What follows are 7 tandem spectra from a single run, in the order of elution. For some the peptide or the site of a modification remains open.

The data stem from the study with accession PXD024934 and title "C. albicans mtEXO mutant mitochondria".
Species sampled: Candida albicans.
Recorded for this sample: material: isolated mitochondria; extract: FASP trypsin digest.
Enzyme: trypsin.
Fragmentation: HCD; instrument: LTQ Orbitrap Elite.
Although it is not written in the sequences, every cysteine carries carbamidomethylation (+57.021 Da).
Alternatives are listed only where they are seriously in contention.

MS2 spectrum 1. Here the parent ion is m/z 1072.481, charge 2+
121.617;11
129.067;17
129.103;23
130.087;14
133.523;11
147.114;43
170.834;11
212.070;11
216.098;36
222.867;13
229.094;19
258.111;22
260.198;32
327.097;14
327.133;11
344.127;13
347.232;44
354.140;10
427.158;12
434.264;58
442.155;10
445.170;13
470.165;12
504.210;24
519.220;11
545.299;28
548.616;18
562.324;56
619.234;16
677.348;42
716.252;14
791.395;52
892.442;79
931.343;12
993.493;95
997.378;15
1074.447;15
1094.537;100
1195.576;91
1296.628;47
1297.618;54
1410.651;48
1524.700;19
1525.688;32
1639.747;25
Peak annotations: 147.114 y(1) +K, 260.198 y(2) +I, 347.232 y(3) +S, 434.264 y(4) +S, 562.324 y(5) +Q, 677.348 y(6) +D, 791.395 y(7) +N, 892.442 y(8) +T, 993.493 y(9) +T, 1094.537 y(10) +T, 1195.576 y(11) +T, 1296.628 y(12) +T, 1410.651 y(13) +N, 1524.700 y(14) +N, 1639.747 y(15) +D, 504.210 b(5), 619.234 b(6) +D, 129.103 y(1)-H2O, 130.087 y(1)-NH3, 545.299 y(5)-NH3, 258.111 b(3)-H2O, 716.252 b(7)-NH3, 931.343 b(9)-NH3, 216.098 TN internal, 229.094 NN internal, 445.170 TNND internal
Sequence: SSTNNDNNTTTTTNDQSSIK picked at isotope +1
Probability correct: 0.99

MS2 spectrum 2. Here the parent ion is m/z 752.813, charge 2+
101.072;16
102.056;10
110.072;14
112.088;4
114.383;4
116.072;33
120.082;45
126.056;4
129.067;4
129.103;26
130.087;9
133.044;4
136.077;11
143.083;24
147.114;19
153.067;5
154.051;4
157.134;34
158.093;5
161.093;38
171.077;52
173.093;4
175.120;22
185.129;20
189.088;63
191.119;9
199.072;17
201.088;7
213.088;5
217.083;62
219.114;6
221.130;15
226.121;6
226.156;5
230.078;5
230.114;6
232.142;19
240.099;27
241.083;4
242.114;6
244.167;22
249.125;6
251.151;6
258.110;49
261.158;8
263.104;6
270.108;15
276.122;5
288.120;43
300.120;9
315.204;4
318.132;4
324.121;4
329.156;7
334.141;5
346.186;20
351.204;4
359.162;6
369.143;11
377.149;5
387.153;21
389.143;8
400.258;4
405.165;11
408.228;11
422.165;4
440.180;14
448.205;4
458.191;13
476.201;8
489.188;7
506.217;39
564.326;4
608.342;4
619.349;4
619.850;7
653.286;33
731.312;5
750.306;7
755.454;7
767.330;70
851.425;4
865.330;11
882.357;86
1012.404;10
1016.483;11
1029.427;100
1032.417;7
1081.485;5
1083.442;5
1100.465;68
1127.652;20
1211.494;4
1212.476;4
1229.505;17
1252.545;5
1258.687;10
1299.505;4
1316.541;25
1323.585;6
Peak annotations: 175.120 y(1) +R, 232.142 y(2) +G, 346.186 y(3) +N, 506.217 y(4) +C, 653.286 y(5) +F, 767.330 y(6) +N, 882.357 y(7) +D, 1029.427 y(8) +F, 1100.465 y(9) +A, 1229.505 y(10) +E, 1316.541 y(11) +S, 189.088 b(2) +ST, 276.122 b(3) +S, 405.165 b(4) +E, 476.201 b(5) +A, 158.093 y(1)-NH3, 329.156 y(3)-NH3, 489.188 y(4)-NH3, 750.306 y(6)-NH3, 865.330 y(7)-NH3, 1012.404 y(8)-NH3, 1083.442 y(9)-NH3, 1211.494 y(10)-H2O, 1212.476 y(10)-NH3, 1299.505 y(11)-NH3, 171.077 b(2)-H2O, 258.110 b(3)-H2O, 387.153 b(4)-H2O, 458.191 b(5)-H2O, 161.093 a(2), 448.205 a(5), 173.093 EA-CO internal, 191.119 AF-CO internal, 199.072 SE-H2O internal, 201.088 EA internal, 217.083 SE internal, 219.114 AF internal, 230.078 DN internal, 263.104 FD internal, 270.108 SEA-H2O internal, 288.120 SEA internal, 300.120 TSE-H2O internal, 318.132 TSE internal, 334.141 AFD internal, 377.149 FDN internal, 102.056 imm. E, 112.088 imm. R-NH3, 120.082 imm. F, 133.044 imm. C(cam)
Sequence: STSEAFDNFCNGR
Probability correct: 0.99

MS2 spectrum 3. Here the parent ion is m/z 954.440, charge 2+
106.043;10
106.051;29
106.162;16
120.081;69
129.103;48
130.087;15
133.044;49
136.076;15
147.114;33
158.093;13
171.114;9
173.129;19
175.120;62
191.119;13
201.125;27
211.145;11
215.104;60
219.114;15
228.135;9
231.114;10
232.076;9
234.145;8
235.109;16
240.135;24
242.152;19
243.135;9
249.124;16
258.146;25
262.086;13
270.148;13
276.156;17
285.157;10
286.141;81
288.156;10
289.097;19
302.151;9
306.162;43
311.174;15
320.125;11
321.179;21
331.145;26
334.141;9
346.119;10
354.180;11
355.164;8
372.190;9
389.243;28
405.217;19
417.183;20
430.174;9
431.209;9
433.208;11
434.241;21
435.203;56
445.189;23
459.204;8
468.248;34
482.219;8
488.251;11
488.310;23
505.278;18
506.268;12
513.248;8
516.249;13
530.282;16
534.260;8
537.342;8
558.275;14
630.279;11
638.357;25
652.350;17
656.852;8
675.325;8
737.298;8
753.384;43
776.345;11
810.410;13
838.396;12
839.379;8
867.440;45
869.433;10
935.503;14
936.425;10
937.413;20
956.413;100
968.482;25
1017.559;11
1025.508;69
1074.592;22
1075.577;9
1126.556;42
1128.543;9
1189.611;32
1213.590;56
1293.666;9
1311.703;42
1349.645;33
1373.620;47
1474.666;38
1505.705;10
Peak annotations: 175.120 y(1) +R, 434.241 y(4) +GTT, 505.278 y(5) +A, 652.350 y(6) +F, 753.384 y(7) +T, 810.410 y(8) +G, 867.440 y(9) +G, 968.482 y(10) +T, 1025.508 y(11) +G, 1126.556 y(12) +T, 1213.590 y(13) +S, 1373.620 y(14) +C, 1474.666 y(15) +T, 215.104 b(2) +VD, 286.141 b(3) +A, 433.208 b(4) +F, 534.260 b(5) +T, 158.093 y(1)-NH3, 488.251 y(5)-NH3, 516.249 b(5)-H2O, 258.146 a(3), 405.217 a(4), 506.268 a(5), 334.141 DAF internal, 120.081 imm. F, 133.044 imm. C(cam)
Sequence: VDAFTCSTGTGGTFAGTTR picked at isotope +1
Probability correct: 0.99

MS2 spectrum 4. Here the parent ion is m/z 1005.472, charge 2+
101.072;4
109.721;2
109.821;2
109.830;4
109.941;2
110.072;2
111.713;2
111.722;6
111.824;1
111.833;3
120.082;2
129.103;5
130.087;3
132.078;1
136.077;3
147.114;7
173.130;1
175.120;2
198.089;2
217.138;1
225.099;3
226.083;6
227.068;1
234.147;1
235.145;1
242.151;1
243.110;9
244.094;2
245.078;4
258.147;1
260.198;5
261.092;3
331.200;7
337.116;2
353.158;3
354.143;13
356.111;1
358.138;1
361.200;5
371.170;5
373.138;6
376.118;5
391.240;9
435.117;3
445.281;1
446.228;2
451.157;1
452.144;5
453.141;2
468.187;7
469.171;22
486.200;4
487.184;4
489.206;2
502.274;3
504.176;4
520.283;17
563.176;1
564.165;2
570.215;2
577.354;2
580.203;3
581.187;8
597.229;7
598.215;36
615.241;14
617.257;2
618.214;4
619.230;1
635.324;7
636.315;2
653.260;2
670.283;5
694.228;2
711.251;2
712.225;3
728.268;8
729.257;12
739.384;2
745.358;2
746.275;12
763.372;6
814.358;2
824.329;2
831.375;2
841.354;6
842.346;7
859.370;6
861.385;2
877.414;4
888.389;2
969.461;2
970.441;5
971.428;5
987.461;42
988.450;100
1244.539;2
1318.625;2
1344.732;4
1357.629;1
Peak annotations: 175.120 y(1) +R, 361.200 y(2) +W, 814.358 y(6), 1244.539 y(10), 1357.629 y(11) +L, 235.145 a(2), 101.072 imm. Q, 110.072 imm. H, 120.082 imm. F, 136.077 imm. Y
Sequence: YVNQFLNQSTNHSDWR picked at isotope +1
Probability correct: 0.25

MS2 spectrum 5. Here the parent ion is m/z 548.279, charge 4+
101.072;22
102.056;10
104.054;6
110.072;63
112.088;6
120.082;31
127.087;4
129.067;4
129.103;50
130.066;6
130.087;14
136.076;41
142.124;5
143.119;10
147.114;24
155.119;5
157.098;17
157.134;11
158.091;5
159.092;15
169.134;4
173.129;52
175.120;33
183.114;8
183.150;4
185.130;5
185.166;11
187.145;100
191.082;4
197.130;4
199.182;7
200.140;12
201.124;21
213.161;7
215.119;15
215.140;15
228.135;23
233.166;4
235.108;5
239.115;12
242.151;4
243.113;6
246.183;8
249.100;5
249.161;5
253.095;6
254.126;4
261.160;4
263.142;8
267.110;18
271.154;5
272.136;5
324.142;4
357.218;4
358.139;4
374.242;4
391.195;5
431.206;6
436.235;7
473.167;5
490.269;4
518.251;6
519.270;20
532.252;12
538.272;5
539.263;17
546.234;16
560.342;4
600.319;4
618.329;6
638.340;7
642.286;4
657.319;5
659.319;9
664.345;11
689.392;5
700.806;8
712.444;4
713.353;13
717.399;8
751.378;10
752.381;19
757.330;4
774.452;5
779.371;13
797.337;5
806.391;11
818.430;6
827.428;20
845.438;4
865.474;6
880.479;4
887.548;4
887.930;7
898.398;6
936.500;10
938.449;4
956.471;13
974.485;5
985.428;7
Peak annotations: 147.114 y(1) +K, 246.183 y(2) +V, 374.242 y(3) +Q, 845.438 y(7), 974.485 y(8) +E, 713.353 y(12)++, 806.391 y(13)++ +W, 887.930 y(14)++ +Y, 215.140 b(2) +TL, 129.103 y(1)-H2O, 130.087 y(1)-NH3, 357.218 y(3)-NH3, 827.428 y(7)-H2O, 956.471 y(8)-H2O, 197.130 b(2)-H2O, 187.145 a(2), 101.072 imm. Q, 102.056 imm. E, 110.072 imm. H, 136.076 imm. Y, 159.092 imm. W
Sequence: TLSLYWHDAKEDENIQVK picked at isotope +1
Probability correct: 0.99

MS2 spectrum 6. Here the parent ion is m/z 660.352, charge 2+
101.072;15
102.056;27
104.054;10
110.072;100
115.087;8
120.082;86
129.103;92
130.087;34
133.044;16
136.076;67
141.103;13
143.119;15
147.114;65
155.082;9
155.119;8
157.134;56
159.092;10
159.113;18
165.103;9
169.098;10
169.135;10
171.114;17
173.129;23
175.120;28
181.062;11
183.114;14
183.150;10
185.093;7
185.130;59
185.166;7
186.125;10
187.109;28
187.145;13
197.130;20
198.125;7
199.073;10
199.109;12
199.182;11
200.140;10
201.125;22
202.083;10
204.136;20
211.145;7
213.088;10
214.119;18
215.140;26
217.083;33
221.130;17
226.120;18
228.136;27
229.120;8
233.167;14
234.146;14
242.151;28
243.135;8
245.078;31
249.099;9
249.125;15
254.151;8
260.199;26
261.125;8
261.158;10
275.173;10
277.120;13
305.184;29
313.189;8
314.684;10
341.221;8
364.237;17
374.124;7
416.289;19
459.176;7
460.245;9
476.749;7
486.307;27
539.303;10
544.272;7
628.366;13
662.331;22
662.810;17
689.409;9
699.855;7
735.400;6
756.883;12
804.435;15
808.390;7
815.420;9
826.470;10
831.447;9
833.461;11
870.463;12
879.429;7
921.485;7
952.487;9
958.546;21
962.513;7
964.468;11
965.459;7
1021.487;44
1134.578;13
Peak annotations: 147.114 y(1) +K, 260.199 y(2) +I, 416.289 y(4) +GV, 689.409 y(6) +CL, 804.435 y(7) +D, 964.468 y(8) +C, 1021.487 y(9) +G, 1134.578 y(10) +L, 185.130 b(2) +LA, 129.103 y(1)-H2O, 130.087 y(1)-NH3, 157.134 a(2), 133.044 imm. C(cam)
Sequence: LALGCDCLGVIK picked at isotope +1
Probability correct: 0.99

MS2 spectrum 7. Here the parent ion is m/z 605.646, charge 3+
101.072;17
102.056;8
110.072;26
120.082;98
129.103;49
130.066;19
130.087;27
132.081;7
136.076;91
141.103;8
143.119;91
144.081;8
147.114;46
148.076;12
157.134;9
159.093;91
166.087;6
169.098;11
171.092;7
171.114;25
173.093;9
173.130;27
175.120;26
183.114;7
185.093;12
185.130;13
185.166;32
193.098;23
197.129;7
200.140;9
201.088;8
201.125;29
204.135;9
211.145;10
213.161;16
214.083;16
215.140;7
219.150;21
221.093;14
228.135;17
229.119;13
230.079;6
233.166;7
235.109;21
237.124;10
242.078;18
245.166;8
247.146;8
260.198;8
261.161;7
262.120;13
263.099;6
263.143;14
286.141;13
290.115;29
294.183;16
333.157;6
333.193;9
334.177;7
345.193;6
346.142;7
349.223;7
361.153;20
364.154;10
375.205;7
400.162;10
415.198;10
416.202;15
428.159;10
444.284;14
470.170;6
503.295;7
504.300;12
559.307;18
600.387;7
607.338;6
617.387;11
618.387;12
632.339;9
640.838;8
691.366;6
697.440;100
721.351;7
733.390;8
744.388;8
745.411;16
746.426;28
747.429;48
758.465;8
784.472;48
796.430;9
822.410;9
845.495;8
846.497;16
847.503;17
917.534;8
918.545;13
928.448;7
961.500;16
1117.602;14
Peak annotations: 147.114 y(1) +K, 294.183 y(2) +F, 204.135 y(3)++ +I, 1117.602 y(10), 559.307 y(10)++, 640.838 y(11)++ +Y, 691.366 y(12)++ +T, 822.410 y(14)++ +DF, 171.114 b(2) +GI, 286.141 b(3) +D, 129.103 y(1)-H2O, 130.087 y(1)-NH3, 415.198 b(4)-H2O, 143.119 a(2), 346.142 DFT-H2O internal, 364.154 DFT internal, 102.056 imm. E, 120.082 imm. F, 136.076 imm. Y
Sequence: GIDFTYPSRPESGIFK picked at isotope +1
Probability correct: 0.95